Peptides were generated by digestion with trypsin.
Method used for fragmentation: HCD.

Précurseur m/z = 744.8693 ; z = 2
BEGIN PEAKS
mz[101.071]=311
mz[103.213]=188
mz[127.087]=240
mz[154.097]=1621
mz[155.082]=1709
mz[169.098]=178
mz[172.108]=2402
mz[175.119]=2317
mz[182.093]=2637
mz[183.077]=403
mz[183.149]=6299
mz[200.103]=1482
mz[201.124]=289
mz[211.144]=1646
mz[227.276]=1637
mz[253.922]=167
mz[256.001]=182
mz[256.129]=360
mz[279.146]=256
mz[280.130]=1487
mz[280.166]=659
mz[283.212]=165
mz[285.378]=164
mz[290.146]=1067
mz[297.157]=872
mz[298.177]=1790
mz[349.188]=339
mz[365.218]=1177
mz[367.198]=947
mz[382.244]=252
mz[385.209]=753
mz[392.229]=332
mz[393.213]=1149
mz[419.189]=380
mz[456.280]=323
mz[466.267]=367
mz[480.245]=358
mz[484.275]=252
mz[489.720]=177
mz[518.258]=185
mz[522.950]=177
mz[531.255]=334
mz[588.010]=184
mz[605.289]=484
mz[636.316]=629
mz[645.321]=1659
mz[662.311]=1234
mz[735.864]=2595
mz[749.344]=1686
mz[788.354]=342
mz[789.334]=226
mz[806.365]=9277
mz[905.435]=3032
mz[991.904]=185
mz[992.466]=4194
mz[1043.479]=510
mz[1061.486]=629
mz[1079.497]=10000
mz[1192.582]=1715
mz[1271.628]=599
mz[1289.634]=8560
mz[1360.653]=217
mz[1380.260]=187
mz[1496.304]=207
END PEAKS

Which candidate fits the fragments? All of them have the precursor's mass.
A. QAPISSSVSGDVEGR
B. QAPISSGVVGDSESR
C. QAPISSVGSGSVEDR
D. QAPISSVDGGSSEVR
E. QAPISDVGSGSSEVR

Candidate C. The matched b and y ions number 10 for A, 11 for B, 16 for C, 11 for D and 9 for E.

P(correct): 0.99
Annotation: 175.119 y1, 290.146 y2, 419.189 y3, 518.258 y4, 605.289 y5, 662.311 y6, 749.344 y7, 806.365 y8, 905.435 y9, 992.466 y10, 1079.497 y11, 1192.582 y12, 1289.634 y13, 645.321 y13²⁺, 200.103 b2, 297.157 b3, 788.354 y8-H2O, 789.334 y8-NH3, 1061.486 y11-H2O, 1271.628 y13-H2O, 636.316 y13-H2O²⁺, 182.093 b2-H2O, 183.077 b2-NH3, 279.146 b3-H2O, 280.130 b3-NH3, 392.229 b4-H2O, 393.213 b4-NH3, 480.245 b5-NH3, 101.071 a1, 172.108 a2, 735.864 precursor-H2O²⁺, 169.098 AP internal, 183.149 PI-CO internal, 201.124 IS internal, 211.144 PI internal, 280.166 PIS-H2O internal, 298.177 PIS internal, 385.209 PISS internal, 484.275 PISSV internal